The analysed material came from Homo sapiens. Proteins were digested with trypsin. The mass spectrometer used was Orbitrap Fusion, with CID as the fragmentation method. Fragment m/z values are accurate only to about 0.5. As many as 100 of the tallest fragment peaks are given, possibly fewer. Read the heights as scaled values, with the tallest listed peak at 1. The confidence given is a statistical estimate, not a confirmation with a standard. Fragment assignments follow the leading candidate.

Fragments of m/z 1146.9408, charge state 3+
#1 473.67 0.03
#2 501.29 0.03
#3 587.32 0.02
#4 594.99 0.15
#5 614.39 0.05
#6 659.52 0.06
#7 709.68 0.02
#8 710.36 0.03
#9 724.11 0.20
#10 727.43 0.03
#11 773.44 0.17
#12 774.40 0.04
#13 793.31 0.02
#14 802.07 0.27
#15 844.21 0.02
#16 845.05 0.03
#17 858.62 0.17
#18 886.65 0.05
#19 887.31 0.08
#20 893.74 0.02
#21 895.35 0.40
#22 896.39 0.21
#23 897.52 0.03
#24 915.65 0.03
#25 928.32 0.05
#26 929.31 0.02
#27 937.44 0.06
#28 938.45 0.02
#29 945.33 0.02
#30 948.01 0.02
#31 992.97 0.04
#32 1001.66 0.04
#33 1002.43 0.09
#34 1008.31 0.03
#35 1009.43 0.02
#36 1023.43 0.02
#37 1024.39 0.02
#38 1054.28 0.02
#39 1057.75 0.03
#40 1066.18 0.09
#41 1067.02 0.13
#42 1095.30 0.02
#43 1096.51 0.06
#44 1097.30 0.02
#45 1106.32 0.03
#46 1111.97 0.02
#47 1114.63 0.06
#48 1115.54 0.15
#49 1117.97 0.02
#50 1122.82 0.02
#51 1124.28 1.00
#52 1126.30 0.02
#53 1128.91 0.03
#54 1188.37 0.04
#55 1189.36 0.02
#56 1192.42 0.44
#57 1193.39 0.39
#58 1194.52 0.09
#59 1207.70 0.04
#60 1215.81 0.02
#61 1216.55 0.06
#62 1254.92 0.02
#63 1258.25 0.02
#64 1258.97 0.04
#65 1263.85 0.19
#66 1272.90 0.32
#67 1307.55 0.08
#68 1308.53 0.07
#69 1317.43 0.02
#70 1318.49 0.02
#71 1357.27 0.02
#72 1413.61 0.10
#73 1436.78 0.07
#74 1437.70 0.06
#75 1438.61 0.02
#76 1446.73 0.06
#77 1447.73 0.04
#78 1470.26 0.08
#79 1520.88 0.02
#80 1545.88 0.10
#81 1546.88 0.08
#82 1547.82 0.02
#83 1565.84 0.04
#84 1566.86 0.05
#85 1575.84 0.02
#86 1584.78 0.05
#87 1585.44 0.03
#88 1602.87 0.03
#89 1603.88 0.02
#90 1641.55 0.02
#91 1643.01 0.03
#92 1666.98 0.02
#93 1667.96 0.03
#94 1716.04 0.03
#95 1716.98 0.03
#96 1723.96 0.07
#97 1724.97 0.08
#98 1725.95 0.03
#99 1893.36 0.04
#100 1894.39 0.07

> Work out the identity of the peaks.
y4+	501.29
y5+ +L	614.39
y6+ +L	727.43
y8+ +PA	895.35
y11+ +PSL	1192.42
y12+ +D	1307.55
y13+ +E	1436.78
y14+ +E	1565.84
b1+ +[+229.1629]-K[+229.1629]	587.32
b4+ +TQE	945.33
b6+ +QD	1188.37
b6++	594.99
b7+ +E	1317.43
b8+ +E	1446.73
b8++	724.11
b9+ +V	1545.88
b9++	773.44
b10+ +G	1602.87
b10++	802.07
b11++ +L	858.62
b13++ +GT	937.44
b14++ +E	1002.43
b15++ +E	1067.02
b16++ +D	1124.28
b19++ +PSL	1272.90
b22++ +PAL	1413.61
b23++ +L	1470.26
b16-NH3++ or b16-H2O++	1115.54
b19-H2O++ or b19-NH3++	1263.85
y8+ isotope	896.39
b6+ isotope	1189.36
y11+ isotope	1193.39
y12+ isotope	1308.53
b7+ isotope	1318.49
y13+ isotope	1437.70
b8+ isotope	1447.73
b9+ isotope	1546.88
y14+ isotope	1566.86
b10+ isotope	1603.88

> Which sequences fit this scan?
[+229.1629]-K[+229.1629]TQEQDEEVGLGTEEDPSLPALLTQPR
Confidence: 0.99
Not ruled out: none